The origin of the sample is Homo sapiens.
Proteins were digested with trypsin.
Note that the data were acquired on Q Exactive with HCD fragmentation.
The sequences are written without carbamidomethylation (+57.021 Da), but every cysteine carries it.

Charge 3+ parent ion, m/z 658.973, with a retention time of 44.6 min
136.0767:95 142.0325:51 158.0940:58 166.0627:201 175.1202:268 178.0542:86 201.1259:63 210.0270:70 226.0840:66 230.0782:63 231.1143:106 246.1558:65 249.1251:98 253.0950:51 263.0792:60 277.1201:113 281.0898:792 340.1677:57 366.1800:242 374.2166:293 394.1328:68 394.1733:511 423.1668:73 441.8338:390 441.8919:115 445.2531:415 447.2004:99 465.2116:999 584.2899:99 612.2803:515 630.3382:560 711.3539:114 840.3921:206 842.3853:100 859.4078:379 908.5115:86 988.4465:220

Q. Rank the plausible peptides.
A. [Formyl]-HDIAFVEFENDGQAGAAR (fairly confident)

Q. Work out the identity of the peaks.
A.
mz,ion
175.1202,y1
246.1558,y2
374.2166,y4
445.2531,y5
630.3382,y7
859.4078,y9
988.4465,y10
166.0627,b1
281.0898,b2
394.1733,b3
465.2116,b4
612.2803,b5
711.3539,b6
840.3921,b7
158.0940,y1-17
842.3853,y9-17
263.0792,b2-18
447.2004,b4-18
253.0950,a2
366.1800,a3
584.2899,a5
230.0782,int ND
249.1251,int EF-28
277.1201,int EF

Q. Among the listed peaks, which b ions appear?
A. b1, b2, b3, b4, b5, b6 and b7.

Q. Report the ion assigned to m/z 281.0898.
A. Identity of m/z 281.0898: b2 - the first 2 residues (HD), charge 1+.

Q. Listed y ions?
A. y1, y2, y4, y5, y7, y9 and y10.